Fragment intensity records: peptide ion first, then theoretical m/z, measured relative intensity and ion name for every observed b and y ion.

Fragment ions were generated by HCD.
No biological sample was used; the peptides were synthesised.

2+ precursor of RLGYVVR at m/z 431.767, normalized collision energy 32
175.119(100) y1+
270.192(2) b2+
274.187(2) y2+
327.214(2) b3+
373.256(4) y3+
490.277(33) b4+
536.319(5) y4+
589.346(72) b5+
593.341(49) y5+
688.414(39) b6+
706.425(58) y6+

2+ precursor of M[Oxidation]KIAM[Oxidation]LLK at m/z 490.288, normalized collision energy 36
147.113(100) y1+
260.197(52) y2+
276.138(48) b2+
304.151(8) b5++
373.281(30) y3+
389.222(33) b3+
460.259(8) b4+
520.316(18) y4+
591.353(76) y5+
607.294(31) b5+
704.438(74) y6+
720.378(18) b6+
832.532(6) y7+

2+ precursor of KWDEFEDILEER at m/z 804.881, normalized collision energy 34
175.119(31) y1+
304.162(40) y2+
315.182(11) b2+
430.208(11) b3+
433.204(10) y3+
546.288(15) y4+
559.251(4) b4+
659.372(59) y5+
706.320(3) b5+
774.399(29) y6+
835.362(3) b6+
903.442(32) y7+
950.389(6) b7+
1050.510(47) y8+
1063.473(4) b8+
1176.557(2) b9+
1179.553(47) y9+
1294.580(100) y10+
1305.600(1) b10+
1480.659(60) y11+